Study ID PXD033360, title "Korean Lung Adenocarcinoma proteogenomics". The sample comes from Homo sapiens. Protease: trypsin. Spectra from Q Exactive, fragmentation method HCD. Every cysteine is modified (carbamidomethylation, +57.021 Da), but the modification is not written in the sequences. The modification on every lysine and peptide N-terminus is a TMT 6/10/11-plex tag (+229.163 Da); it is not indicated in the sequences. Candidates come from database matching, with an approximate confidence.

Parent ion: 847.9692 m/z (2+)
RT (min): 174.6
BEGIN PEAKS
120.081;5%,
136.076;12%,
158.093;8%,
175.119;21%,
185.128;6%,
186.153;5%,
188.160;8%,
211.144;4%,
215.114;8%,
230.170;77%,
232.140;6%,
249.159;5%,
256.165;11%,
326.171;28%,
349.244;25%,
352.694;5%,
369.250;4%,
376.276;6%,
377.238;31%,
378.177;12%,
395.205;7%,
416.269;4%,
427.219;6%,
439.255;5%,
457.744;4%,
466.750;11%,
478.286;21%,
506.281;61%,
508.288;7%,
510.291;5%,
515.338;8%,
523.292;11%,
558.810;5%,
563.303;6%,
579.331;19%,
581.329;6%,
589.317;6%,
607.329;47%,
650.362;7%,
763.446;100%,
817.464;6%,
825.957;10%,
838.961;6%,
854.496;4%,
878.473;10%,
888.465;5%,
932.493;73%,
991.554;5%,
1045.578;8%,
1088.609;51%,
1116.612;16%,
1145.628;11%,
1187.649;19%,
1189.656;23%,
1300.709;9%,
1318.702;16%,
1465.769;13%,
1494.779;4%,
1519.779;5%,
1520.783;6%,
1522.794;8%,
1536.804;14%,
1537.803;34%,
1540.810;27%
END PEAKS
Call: FETPLDLAALYGR (near certain, 99%)
Theoretical neutral mass: 1693.9242 Da
Share of listed intensity explained: 76%
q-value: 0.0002
Source protein: Ankyrin repeat and SAM domain-containing protein 1A (ANKS1A, Q92625)
Position in protein: 182-194
Organism: Homo sapiens
Neutral mass: 1693.924 Da
Residues whose order the peaks leave open: none
Explained peaks: 120.081 immonium F, 136.076 immonium Y, 158.093 y1-NH3, 175.119 y1, 185.128 internal LA, 211.144 internal PL, 215.114 y2-NH3, 230.170 intact tag, 232.140 y2, 256.165 internal LAA, 326.171 internal PLD, 349.244 a1, 369.250 internal LAAL, 377.238 b1, 378.177 y3-NH3, 395.205 y3, 427.219 internal TPLD, 439.255 internal PLDL, 478.286 a2, 506.281 b2, 508.288 y4, 510.291 internal PLDLA, 581.329 internal PLDLAA, 589.317 b3-H2O, 607.329 b3, 650.362 y6, 763.446 y7, 817.464 b5, 838.961 prec-H2O^2+, 878.473 y8, 932.493 b6, 991.554 y9, 1045.578 b7, 1088.609 y10, 1116.612 b8, 1187.649 b9, 1189.656 y11, 1318.702 y12